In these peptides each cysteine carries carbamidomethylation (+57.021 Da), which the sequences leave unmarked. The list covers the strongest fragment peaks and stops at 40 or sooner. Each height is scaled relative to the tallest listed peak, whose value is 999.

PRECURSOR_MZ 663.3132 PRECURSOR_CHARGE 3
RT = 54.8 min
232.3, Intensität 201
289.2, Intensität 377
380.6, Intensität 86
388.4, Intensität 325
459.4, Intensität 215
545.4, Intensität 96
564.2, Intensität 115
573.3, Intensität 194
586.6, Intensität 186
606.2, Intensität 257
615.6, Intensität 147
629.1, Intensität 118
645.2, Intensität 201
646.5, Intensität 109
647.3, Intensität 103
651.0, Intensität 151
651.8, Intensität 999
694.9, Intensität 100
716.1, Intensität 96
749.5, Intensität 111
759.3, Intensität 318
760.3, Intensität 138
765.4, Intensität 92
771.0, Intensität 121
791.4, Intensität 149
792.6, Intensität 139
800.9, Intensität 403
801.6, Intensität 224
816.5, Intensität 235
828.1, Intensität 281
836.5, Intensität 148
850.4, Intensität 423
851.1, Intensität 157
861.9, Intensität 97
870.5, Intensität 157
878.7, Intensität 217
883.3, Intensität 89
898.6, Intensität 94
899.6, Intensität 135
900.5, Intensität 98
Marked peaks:
850.4,b16++
800.9,b15++
289.2,y3
388.4,y4
759.3,y7
816.5,y8
459.4,y5
232.3,y2
573.3,y6
615.6,b12++
760.3,y7 isotope
899.6,b8
694.9,y14++
900.5,b8 isotope
545.4,y11++
898.6,b18-H2O++
765.4,b14++
Top hit: WENVADALDGTGWNAVGGR - 99%
Modifications: none
Calculated monoisotopic mass: 1986.9184 Da
Error: -0.3 ppm
Bonds covered: 9 of 18
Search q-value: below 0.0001
Measured neutral mass: 1986.918 Da
Order taken from the database: W1-A5, D6-L8, D9-T11, G18-R19

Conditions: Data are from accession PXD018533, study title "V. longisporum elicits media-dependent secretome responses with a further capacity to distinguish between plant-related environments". The sample was taken from Verticillium longisporum. The study compares the secreted proteins (exoproteome) of the vascular plant pathogen Verticillium longisporum grown in different media, including non-plant media, pectin-rich simulated xylem medium and xylem sap extracted from Brassica napus. Pre-grown mycelium was shifted into each medium for four days, and supernatant proteins were analysed by gel-based label-free LC-MS/MS. Conditions of this sample: strain: Vl43; material: culture supernatant (exoproteome); medium: simulated xylem medium; time: 4 days in test medium after 4 days pre-culture. The digest was prepared with trypsin. The measurements used LTQ Orbitrap Velos as the mass spectrometer and CID for fragmentation. The fragment scans are low resolution (about ±0.5 m/z).